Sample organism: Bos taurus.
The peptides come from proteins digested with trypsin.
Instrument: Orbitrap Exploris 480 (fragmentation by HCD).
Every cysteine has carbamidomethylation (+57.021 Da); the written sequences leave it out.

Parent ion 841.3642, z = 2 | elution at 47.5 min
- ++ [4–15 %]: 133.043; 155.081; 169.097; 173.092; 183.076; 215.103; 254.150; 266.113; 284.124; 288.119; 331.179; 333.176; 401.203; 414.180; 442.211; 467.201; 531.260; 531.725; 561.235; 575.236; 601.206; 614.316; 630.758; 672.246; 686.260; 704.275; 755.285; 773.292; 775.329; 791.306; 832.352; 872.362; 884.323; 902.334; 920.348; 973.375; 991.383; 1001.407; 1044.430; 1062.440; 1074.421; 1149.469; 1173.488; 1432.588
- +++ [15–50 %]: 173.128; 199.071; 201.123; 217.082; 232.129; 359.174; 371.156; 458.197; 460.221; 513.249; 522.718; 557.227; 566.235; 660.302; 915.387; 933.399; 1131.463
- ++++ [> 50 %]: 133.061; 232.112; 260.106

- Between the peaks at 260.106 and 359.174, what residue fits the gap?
  The step is 99.068; valine (V) has residue mass 99.068 and matches it.

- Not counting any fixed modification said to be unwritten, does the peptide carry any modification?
  None to report.

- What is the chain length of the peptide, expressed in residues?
  It contains 16 residues.

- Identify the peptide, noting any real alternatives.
  CVVTAEDGTESEATVN - 99%

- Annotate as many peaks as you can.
  133.061: y1
232.129: y2
333.176: y3
260.106: b2
359.174: b3
460.221: b4
531.260: b5
660.302: b6
775.329: b7
832.352: b8
933.399: b9
1062.440: b10
1149.469: b11
215.103: y2-NH3
442.211: b4-H2O
513.249: b5-H2O
915.387: b9-H2O
1044.430: b10-H2O
1131.463: b11-H2O
1432.588: b14-H2O
133.043: a1
232.112: a2
331.179: a3
155.081: internal TA-H2O
173.092: internal TA
173.128: internal VT-CO
199.071: internal ES-H2O
201.123: internal VT
217.082: internal ES
288.119: internal GTE
401.203: internal VTAE

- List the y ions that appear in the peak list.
  y1, y2 and y3.